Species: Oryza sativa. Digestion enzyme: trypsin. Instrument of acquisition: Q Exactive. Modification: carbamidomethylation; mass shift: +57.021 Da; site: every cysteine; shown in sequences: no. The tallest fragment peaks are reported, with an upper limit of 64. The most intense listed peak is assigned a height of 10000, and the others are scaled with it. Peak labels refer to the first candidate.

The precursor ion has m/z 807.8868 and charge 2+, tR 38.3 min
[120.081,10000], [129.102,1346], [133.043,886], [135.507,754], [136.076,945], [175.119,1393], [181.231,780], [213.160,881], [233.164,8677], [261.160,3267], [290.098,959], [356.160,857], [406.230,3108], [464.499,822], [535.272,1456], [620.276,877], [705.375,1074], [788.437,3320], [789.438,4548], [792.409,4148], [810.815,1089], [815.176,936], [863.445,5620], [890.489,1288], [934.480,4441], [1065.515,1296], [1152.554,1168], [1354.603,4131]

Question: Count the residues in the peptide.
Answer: Length: 16 residues.

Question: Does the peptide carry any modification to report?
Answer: None.

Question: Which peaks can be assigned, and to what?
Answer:
imm(F): 120.081
y1-H2O: 129.102
a2: 233.164
b2: 261.160
int(SDS): 290.098
y4: 406.230
y5: 535.272
y7: 705.375
y8: 792.409
y9: 863.445
y10: 934.480
y11: 1065.515
y12: 1152.554
y14: 1354.603

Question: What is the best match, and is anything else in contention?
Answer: LFSDSMAASGIETGTK (0.99)

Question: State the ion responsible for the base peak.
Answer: The ion imm(F) gives the peak at m/z 120.081; it corresponds to the immonium ion of phenylalanine.